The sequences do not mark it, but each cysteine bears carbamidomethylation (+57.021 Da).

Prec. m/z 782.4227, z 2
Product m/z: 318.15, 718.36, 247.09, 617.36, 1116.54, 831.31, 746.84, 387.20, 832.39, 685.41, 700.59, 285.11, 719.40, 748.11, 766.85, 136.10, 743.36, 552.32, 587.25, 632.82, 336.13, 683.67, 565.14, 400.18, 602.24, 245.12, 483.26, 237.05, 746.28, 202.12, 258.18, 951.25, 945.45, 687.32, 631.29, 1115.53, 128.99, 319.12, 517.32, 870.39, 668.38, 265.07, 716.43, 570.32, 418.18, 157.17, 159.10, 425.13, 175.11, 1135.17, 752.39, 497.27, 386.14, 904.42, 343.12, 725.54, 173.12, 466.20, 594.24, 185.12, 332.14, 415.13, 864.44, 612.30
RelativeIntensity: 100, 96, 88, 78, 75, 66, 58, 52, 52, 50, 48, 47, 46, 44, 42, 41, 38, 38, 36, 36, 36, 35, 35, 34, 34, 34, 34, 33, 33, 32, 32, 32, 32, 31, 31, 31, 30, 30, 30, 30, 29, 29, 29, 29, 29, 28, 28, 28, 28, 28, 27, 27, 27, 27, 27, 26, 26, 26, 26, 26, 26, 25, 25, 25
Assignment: YTALGNLISNIQEK (prob. 99%)
PTMs: none; Calculated monoisotopic mass: 1562.8304 Da; Error: +0.3 ppm; Matched intensity: 29%; From protein: Uncharacterized protein (Tery_3277, Q10ZD5); Position in protein: 408-421; Taxon: Trichodesmium erythraeum; Observed mass: 1562.831 Da; Stretches of unproven order: Y1-T2, G5-L7, I11-K14
Assigned peaks: 318.15: b3-H2O | 718.36: y6 | 247.09: b2-H2O | 831.31: y7 | 719.40: y6 iso1 | 336.13: b3 | 602.24: b6-H2O | 237.05: a2 | 631.29: y5 | 1115.53: y10 | 128.99: y1-H2O | 517.32: y4 | 265.07: b2 | 716.43: b7-NH3 | 386.14: y3-H2O

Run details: The sample analysed here came from Trichodesmium erythraeum IMS101. Conditions of this sample: strain: IMS101. Peptides were generated by digestion with trypsin. Tandem mass spectra were obtained on Orbitrap Fusion. Fragment m/z values are accurate only to about 0.5.